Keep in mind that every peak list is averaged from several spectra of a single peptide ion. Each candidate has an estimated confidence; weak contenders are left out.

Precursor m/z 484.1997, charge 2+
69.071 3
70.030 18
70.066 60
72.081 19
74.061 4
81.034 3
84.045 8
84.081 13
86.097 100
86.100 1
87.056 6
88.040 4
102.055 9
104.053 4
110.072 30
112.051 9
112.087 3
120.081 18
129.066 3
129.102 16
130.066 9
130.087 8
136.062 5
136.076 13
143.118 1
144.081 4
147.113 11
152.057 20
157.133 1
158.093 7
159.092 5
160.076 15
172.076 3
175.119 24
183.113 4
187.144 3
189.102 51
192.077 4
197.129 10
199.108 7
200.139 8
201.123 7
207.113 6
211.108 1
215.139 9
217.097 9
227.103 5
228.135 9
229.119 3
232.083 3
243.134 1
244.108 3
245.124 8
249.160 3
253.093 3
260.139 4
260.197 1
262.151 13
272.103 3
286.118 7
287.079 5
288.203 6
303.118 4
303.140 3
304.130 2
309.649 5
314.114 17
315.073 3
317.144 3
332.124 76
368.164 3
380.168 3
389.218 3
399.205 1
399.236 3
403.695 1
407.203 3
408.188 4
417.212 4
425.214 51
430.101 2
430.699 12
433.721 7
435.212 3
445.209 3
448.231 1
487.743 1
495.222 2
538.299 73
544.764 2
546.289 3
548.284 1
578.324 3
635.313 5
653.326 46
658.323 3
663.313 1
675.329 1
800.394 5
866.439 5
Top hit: S[Phospho]FDIYSR
How sure: near certain, 99%
Also possible: none
Formula: C40H59N10O16P
Calculated monoisotopic mass: 966.3848 Da
Explained intensity: 48%
Bonds covered: 6 of 6
Protein: ATP-dependent Clp protease proteolytic subunit (clpP, P0A6G7)
Residues: 30-36
Species: Escherichia coli
Order taken from the database: none
Explained peaks: {"y1": 175.12, "y2": 262.15, "y3": 425.21, "y4": 538.30, "y5": 653.33, "y6": 800.39, "b2": 315.07, "b3": 430.10, "y1-NH3": 158.09, "y2-NH3": 245.12, "y3-H2O": 407.20, "y3-NH3": 408.19, "y5-H2O": 635.31, "b2-H3PO4": 217.10, "b3-H3PO4": 332.12, "b4-H3PO4": 445.21, "a2": 287.08, "precursor-H3PO4(2+)": 435.21, "int(DI-CO)": 201.12, "int(DI)": 229.12, "L/I immonium": 86.10, "D immonium": 88.04, "R-NH3 immonium": 112.09, "F immonium": 120.08, "Y immonium": 136.08}

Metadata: The biological material was derived from Escherichia coli. Fragmented using HCD.